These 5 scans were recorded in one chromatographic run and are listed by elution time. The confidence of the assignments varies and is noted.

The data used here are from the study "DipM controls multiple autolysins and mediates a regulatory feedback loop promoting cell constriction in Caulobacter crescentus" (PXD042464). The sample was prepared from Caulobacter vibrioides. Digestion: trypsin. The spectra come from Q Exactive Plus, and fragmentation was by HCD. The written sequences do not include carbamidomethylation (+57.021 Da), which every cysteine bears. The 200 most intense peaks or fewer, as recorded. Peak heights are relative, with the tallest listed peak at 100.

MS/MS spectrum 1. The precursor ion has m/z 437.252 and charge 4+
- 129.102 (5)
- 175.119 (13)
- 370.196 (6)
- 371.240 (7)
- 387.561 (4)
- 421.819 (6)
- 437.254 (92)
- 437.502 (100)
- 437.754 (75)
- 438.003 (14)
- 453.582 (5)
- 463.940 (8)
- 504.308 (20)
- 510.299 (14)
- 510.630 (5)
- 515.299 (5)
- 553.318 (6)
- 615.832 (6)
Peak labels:
175.119  y1
371.240  y3
504.308  y9(2+)
463.940  y12(3+)
370.196  b6(2+)
615.832  b11-NH3(2+)
437.254  prec(4+)
437.502  prec(4+) M+1
437.754  prec(4+) M+2
438.003  prec(4+) M+3
Plausible peptides:
1. AERPERPVRGVQPVR 90%
Elemental formula: C74H128N28O21 | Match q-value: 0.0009

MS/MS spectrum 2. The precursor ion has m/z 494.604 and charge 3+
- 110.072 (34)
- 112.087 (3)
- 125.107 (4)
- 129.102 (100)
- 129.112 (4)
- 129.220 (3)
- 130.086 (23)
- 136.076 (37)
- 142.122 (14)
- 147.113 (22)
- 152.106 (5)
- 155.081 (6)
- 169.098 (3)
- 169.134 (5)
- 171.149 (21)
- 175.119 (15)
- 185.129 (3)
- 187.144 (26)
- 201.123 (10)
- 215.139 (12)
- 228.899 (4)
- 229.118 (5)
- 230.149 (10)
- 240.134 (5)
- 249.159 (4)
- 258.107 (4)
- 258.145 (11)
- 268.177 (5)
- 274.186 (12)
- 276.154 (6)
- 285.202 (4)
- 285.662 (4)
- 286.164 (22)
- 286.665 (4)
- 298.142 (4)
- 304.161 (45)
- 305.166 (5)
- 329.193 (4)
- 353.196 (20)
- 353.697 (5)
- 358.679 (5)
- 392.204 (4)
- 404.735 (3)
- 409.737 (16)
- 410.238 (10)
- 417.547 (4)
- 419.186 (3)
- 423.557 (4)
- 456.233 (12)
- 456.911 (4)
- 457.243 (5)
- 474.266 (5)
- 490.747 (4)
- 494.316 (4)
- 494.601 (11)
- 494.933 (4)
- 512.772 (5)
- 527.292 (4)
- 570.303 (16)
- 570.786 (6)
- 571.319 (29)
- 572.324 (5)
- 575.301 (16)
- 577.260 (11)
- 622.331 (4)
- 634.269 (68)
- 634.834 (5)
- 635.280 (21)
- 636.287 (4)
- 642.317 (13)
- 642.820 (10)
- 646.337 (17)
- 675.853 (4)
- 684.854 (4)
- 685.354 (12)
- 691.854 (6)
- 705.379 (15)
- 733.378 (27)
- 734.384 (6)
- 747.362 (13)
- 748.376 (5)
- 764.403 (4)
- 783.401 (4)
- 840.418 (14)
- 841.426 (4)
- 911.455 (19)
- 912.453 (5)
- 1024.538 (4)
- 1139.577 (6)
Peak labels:
147.113  y1
276.154  y2
575.301  y5
646.337  y6
783.401  y7
392.204  y7(2+)
840.418  y8
911.455  y9
456.233  y9(2+)
1024.538  y10
512.772  y10(2+)
1139.577  y11
684.854  y13(2+)
456.911  y13(3+)
215.139  b2
129.102  y1-H2O
130.086  y1-NH3
258.145  y2-H2O
675.853  y13-H2O(2+)
187.144  a2
494.601  prec(3+)
258.107  internal AGE
110.072  H immonium
457.243  y13(3+) M+1
494.933  prec(3+) M+1
841.426  y8 M+1
912.453  y9 M+1
Plausible peptides:
1. LTKDIAGHAGEIEK 99%
Elemental formula: C64H108N18O22 | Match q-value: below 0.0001

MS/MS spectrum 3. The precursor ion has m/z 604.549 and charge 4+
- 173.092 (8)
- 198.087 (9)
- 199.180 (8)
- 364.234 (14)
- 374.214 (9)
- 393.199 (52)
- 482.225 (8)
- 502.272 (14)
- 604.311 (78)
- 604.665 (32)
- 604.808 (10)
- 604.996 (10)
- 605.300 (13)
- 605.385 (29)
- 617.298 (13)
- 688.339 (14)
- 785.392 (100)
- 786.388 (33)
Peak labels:
374.214  y3
502.272  y4
617.298  y5
688.339  y6
785.392  y7
393.199  y7(2+)
364.234  b3
199.180  a2
173.092  internal AT
786.388  y7 M+1
Plausible peptides:
1. LLHGDMDKATVFNTSPADQAQR 90%
Elemental formula: C102H163N31O35S | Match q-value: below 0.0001

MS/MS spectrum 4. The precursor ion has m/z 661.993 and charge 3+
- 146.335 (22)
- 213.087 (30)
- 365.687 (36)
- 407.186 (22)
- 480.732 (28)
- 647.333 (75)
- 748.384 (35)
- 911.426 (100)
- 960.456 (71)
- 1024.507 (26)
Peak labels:
647.333  y5
748.384  y6
960.456  y8
480.732  y8(2+)
911.426  b7
1024.507  b8
365.687  y6-H2O(2+)
213.087  internal PD
Plausible peptides:
1. DYRETVFLPDTPFPMR 90%
Elemental formula: C91H134N22O26S | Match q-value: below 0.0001

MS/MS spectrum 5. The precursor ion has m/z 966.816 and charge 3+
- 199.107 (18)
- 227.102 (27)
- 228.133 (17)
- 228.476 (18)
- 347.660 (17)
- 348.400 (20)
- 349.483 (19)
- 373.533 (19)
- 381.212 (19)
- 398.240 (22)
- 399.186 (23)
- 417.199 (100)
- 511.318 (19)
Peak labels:
417.199  y4
228.133  b2
398.240  b4
511.318  b5
399.186  y4-H2O
381.212  b4-NH3
199.107  internal EP-CO
227.102  internal EP
Plausible peptides:
1. QVIGLPSTAILTGGGSFHCISQQEPETA 60%